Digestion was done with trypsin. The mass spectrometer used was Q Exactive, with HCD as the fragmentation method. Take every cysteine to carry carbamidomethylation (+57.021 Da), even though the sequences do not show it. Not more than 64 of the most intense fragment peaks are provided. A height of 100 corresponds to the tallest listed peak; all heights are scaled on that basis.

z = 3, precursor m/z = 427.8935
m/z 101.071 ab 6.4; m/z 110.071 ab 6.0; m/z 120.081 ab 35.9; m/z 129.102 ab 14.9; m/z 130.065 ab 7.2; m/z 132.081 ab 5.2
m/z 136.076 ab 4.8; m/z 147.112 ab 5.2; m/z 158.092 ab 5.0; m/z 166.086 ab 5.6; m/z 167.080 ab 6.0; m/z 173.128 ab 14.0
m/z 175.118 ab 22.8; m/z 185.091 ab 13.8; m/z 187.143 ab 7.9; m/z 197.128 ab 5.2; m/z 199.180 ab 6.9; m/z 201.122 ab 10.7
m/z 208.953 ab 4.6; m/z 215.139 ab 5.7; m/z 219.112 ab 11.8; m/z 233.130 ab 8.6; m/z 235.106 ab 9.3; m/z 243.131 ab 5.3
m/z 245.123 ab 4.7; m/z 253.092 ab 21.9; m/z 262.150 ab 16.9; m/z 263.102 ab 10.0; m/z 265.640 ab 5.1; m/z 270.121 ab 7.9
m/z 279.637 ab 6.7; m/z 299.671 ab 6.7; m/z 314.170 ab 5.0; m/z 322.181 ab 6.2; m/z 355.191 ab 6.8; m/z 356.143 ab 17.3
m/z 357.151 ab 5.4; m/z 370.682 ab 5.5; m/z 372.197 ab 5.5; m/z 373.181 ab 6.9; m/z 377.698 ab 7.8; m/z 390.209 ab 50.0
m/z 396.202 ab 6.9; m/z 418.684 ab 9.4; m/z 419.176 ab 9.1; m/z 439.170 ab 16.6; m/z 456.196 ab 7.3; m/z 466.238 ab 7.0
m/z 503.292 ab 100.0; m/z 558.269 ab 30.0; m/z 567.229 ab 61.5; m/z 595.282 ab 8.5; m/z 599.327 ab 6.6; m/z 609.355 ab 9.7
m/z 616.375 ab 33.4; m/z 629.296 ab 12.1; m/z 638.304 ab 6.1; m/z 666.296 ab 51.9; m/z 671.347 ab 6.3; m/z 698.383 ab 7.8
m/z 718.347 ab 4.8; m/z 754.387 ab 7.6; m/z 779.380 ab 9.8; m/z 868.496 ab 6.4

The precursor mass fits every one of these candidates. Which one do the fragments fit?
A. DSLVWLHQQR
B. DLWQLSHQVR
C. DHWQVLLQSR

(C)

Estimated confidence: 0.99
Assigned peaks:
101.071 imm Q
110.071 imm H
158.092 y1-NH3
175.118 y1
245.123 y2-NH3
253.092 b2
262.150 y2
372.197 y3-H2O
373.181 y3-NH3
390.209 y3
439.170 b3
503.292 y4
567.229 b4
616.375 y5
638.304 a5
666.296 b5
779.380 b6